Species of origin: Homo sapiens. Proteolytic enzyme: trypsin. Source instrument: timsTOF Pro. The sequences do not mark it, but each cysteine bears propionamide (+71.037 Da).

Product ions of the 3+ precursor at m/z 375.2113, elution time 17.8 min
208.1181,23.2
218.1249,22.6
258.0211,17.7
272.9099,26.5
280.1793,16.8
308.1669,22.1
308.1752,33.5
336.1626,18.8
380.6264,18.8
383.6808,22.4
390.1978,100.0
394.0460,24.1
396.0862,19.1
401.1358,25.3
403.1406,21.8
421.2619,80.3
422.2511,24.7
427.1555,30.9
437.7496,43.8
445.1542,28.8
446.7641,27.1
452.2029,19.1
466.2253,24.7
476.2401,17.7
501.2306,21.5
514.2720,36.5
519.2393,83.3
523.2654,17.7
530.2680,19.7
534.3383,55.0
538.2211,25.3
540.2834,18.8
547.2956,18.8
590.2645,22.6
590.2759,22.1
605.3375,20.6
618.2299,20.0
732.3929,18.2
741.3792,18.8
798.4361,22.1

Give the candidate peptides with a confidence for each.
1) IHGIIAEENK (0.99)

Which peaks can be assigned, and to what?
280.1793	a3
390.1978	y3
501.2306	y4-H2O
519.2393	y4
534.3383	b5
590.2759	y5
798.4361	y7-H2O

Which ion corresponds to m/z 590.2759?
That peak, m/z 590.2759, is y5: the last 5 residues (AEENK), charge 1+.